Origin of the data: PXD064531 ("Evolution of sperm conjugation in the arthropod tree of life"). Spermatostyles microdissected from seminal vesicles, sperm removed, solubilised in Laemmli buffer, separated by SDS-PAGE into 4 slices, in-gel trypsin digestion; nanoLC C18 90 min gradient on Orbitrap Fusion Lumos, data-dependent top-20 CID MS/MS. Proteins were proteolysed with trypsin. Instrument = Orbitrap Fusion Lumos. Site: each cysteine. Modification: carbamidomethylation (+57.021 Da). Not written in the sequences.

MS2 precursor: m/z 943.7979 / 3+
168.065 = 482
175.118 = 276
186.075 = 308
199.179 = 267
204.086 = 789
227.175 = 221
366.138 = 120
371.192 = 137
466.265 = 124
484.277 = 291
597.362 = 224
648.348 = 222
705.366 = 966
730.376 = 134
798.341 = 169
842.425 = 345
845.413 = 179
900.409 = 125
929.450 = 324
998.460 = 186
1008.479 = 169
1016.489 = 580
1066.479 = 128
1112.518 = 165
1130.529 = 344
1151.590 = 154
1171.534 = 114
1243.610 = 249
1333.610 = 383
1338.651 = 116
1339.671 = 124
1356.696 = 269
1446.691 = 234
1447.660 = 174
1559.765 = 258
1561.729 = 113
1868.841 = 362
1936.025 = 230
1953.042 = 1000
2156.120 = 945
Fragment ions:
168.065 HexNAc-2H2O oxonium
175.118 y_1
186.075 HexNAc-H2O oxonium
199.179 a_2
204.086 HexNAc oxonium
227.175 b_2
366.138 HexHexNAc oxonium
371.192 internal LEAG
466.265 b_5-H2O
484.277 b_5
597.362 b_6
648.348 y_5
705.366 y_6
842.425 y_7
929.450 y_8
1016.489 y_9
1112.518 y_10-H2O
1130.529 y_10
1151.590 Y1+Fuc++
1243.610 y_11
1339.671 y_12-NH3
1356.696 y_12
1953.042 Y0
2156.120 Y1
Peptide candidates:
1) LLEAGILLN[+876.3223]SSHGPTFQR 90%
Error: +0.6 ppm; Matched intensity: 74%; Bonds covered: 11 of 17